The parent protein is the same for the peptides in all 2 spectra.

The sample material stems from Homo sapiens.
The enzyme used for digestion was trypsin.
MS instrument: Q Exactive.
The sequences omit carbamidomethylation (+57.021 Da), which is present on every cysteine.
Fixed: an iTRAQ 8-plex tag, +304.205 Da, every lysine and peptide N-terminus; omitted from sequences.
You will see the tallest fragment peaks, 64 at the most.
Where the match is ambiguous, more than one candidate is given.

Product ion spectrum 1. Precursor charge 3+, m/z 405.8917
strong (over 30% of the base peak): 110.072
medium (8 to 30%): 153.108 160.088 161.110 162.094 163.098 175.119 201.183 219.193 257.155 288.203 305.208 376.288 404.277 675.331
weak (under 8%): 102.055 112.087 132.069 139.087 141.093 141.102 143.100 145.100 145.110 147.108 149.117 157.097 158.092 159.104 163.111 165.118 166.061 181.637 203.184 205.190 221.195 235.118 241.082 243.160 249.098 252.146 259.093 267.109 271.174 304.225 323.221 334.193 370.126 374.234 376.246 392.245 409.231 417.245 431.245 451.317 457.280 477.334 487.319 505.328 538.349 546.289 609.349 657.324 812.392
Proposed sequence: VHEEEIR
Conf.: almost certain, 99%
Not ruled out: -
Ions assigned: 110.072 -> imm(H), 404.277 -> b1, 175.119 -> y1, 288.203 -> y2, 675.331 -> y5, 376.288 -> a1, 158.092 -> y1-NH3, 546.289 -> y4, 271.174 -> b2 2+, 417.245 -> y3, 102.055 -> imm(E), 112.087 -> imm(R-NH3), 241.082 -> EE-H2O internal, 657.324 -> y5-H2O, 812.392 -> y6, 267.109 -> HE internal, 259.093 -> EE internal, 249.098 -> HE-H2O internal

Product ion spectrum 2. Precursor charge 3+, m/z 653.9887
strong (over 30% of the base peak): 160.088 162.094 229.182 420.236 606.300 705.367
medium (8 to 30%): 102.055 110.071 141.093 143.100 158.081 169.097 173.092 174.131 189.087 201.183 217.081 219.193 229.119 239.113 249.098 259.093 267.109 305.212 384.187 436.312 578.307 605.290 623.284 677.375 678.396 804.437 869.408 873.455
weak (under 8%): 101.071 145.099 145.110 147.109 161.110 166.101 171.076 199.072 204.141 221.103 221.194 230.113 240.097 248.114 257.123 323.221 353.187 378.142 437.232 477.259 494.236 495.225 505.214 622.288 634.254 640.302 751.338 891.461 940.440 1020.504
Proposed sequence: DGEVVSEATQQQHEV
Conf.: almost certain, 99%
Not ruled out: -
Ions assigned: 705.367 -> b4, 606.300 -> b3, 420.236 -> b1, 384.187 -> y3, 804.437 -> b5, 110.071 -> imm(H), 102.055 -> imm(E), 217.081 -> SE internal, 677.375 -> a4, 267.109 -> HE internal, 249.098 -> HE-H2O internal, 873.455 -> b6-H2O, 623.284 -> y5-NH3, 869.408 -> y7, 239.113 -> HE-CO internal, 578.307 -> a3, 305.212 -> cleaved tag, 229.119 -> y2-H2O, 189.087 -> SE-CO internal, 173.092 -> AT internal, 199.072 -> SE-H2O internal, 622.288 -> y5-H2O, 494.236 -> y4-H2O, 940.440 -> y8, 495.225 -> y4-NH3, 751.338 -> y6-NH3, 477.259 -> b2, 257.123 -> QQ internal, 101.071 -> imm(Q), 230.113 -> TQ internal, 640.302 -> y5, 248.114 -> y4-NH3 2+, 891.461 -> b6, 1020.504 -> b7

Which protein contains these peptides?
Desmin (DES, P17661).

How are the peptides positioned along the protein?
VHEEEIR (242-248), DGEVVSEATQQQHEV (455-469).

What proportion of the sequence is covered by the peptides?
Coverage by residue: 22 of 470 (5%).